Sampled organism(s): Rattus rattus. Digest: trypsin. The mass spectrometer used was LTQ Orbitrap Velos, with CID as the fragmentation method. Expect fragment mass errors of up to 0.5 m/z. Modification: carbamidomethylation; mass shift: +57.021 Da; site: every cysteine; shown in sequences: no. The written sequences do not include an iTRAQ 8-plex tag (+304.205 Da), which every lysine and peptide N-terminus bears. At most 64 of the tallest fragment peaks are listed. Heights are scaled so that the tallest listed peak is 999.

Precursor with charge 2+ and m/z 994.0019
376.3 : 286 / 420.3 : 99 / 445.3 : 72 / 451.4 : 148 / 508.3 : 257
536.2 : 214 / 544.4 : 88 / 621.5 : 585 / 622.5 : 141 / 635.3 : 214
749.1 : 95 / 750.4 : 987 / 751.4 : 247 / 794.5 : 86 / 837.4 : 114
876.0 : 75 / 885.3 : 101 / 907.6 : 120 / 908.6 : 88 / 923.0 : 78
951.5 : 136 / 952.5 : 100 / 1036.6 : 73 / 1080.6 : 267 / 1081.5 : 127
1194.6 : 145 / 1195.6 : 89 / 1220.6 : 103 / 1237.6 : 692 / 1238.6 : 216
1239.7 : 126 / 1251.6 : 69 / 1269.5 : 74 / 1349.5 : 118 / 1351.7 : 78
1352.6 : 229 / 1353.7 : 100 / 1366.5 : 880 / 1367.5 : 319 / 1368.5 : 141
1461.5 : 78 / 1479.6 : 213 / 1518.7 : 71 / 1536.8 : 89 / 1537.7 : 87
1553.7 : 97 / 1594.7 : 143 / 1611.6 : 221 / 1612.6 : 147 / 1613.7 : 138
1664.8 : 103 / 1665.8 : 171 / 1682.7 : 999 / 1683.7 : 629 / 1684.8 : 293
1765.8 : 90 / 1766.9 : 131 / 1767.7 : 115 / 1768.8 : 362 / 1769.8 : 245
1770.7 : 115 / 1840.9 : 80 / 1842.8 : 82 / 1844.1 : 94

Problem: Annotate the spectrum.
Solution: y1 = 451.4; y3 = 621.5; y6 = 907.6; y7 = 1036.6; y9 = 1237.6; y10 = 1352.6; y12 = 1611.6; b1 = 376.3; b2 = 536.2; b3 = 635.3; b4 = 750.4; b5 = 837.4; b6 = 951.5; b7 = 1080.6; b8 = 1194.6; b9 = 1251.6; b10 = 1366.5; b11 = 1479.6; y6-H2O++ = 445.3; y9-NH3 = 1220.6; y12-NH3 = 1594.7; b10-NH3 = 1349.5; b11-H2O = 1461.5; b12-H2O = 1518.7; y2 or a2 = 508.3; y3 isotope = 622.5; b4 isotope = 751.4; y6 isotope = 908.6; b6 isotope = 952.5; b7 isotope = 1081.5; b8 isotope = 1195.6; y9 isotope = 1238.6; y10 isotope = 1353.7; b10 isotope = 1367.5; y12 isotope = 1612.6

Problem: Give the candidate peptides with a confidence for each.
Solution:
1) ACVDSNENGDLGK (prob. 99%)

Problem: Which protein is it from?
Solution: Tripeptidyl-peptidase 2 (Tpp2, Q64560, Rattus norvegicus), residues 208 to 220.